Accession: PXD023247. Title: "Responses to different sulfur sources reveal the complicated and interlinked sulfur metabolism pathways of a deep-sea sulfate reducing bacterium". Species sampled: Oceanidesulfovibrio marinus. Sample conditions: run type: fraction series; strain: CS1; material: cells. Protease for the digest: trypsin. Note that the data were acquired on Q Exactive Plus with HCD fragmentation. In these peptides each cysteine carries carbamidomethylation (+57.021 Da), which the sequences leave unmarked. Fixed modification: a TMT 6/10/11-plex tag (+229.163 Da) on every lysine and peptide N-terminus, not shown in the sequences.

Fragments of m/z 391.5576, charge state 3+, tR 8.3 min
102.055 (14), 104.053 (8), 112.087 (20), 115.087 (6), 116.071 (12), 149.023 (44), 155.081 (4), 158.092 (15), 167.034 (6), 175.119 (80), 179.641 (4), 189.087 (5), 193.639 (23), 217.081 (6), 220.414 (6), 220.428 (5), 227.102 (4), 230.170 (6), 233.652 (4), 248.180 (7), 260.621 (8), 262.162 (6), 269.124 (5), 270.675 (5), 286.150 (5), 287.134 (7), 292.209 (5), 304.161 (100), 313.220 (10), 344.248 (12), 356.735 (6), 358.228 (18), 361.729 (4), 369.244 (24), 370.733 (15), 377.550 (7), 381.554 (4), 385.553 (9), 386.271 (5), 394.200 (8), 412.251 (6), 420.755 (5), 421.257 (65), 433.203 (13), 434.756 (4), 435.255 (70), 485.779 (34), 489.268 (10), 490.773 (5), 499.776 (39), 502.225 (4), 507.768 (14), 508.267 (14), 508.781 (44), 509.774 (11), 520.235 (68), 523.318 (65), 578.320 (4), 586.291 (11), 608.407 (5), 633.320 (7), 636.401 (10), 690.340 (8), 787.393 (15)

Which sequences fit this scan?
* RPGLSEER: almost certain

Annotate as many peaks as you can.
- imm(E), 102.055
- imm(R-NH3), 112.087
- int PG, 155.081
- y1-NH3, 158.092
- y1, 175.119
- int SE-CO, 189.087
- b1^2+, 193.639
- int SE, 217.081
- whole tag, 230.170
- b2-NH3^2+, 233.652
- y4^2+, 260.621
- b3-NH3^2+, 262.162
- b3^2+, 270.675
- y2-H2O, 286.150
- y2-NH3, 287.134
- y2, 304.161
- b5-H2O^2+, 361.729
- b5^2+, 370.733
- precursor-H2O^3+, 385.553
- b1, 386.271
- y7^2+, 394.200
- y3, 433.203
- b6^2+, 435.255
- b7-H2O^2+, 490.773
- b7^2+, 499.776
- y4-H2O, 502.225
- y4, 520.235
- b3-NH3, 523.318
- y5, 633.320
- b4-NH3, 636.401
- y6, 690.340
- y7, 787.393